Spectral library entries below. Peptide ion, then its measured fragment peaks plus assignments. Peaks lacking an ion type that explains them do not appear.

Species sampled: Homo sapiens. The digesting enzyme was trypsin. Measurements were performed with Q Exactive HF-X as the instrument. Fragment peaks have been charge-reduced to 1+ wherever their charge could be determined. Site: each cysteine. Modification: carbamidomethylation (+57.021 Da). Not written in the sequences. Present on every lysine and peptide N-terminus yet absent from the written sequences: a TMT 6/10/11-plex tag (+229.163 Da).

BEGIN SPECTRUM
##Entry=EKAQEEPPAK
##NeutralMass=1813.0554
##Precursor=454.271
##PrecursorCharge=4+
       m/z  abundance assignment
   101.071         49      Imm-Q
   102.055        239      Imm-E
   230.171        858 cleaved tag
   359.215         40       b(1)
   376.277        492       y(1)
   447.314        421       y(2)
   458.288        271     b(4)++
   544.367        999       y(3)
   641.420        402       y(4)
   688.477         76       a(2)
   716.472        193       b(2)
   759.515        265       a(3)
   787.509        355       b(3)
  1016.617        469       a(5)
  1044.612        747       b(5)
  1145.660        365       a(6)
  1155.641         49   b(6)-H2O
  1173.655        416       b(6)
END SPECTRUM
How sure: almost certain, 99%

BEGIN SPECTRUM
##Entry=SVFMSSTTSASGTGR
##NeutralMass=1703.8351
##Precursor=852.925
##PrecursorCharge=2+
       m/z  abundance assignment
   112.087        128  Imm-R-NH3
   120.081         94      Imm-F
   158.093        175   y(1)-NH3
   159.077         51    int. SA
   175.119        398       y(1)
   215.115         84   y(2)-NH3
   230.171        999 cleaved tag
   232.141         67       y(2)
   289.208        243       a(1)
   316.163         50   y(3)-NH3
   317.203        852       b(1)
   373.184         72   y(4)-NH3
   388.277        349       a(2)
   390.211         70       y(4)
   398.261         69   b(2)-H2O
   416.272        562       b(2)
   460.216         44   y(5)-NH3
   477.243         84       y(5)
   535.345        149       a(3)
   548.280         66       y(6)
   563.341        487       b(3)
   635.310        112       y(7)
   666.386         61       a(4)
   694.381        248       b(4)
   736.361         62       y(8)
   781.418        102       b(5)
   868.446         48       b(6)
   924.438         65      y(10)
   951.484         58   b(7)-H2O
  1011.474        285      y(11)
  1052.531        111   b(8)-H2O
  1070.542         49       b(8)
  1142.513        260      y(12)
  1157.572         49       b(9)
END SPECTRUM
How sure: almost certain, 99%

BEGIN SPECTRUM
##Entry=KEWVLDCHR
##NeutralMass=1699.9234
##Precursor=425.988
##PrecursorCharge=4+
       m/z  abundance assignment
   110.071        163      Imm-H
   112.087         21  Imm-R-NH3
   133.043         64 Imm-C(cam)
   156.593         31     y(2)++
   158.093         39   y(1)-NH3
   159.092        176      Imm-W
   175.119        250       y(1)
   228.095         48 y(3)-NH3++
   230.171        170 cleaved tag
   236.609         40     y(3)++
   295.152         46   y(2)-NH3
   298.098         54    int. CH
   312.179        111       y(2)
   451.780        300     b(3)++
   455.183         32   y(3)-NH3
   472.209        221       y(3)
   559.435         58       a(1)
   570.208         27   y(4)-NH3
   587.237        228       y(4)
   587.430         90       b(1)
   688.478        382       a(2)
   700.321        110       y(5)
   716.472        999       b(2)
   874.557        590       a(3)
  1001.621        175       b(4)
END SPECTRUM
How sure: almost certain, 99%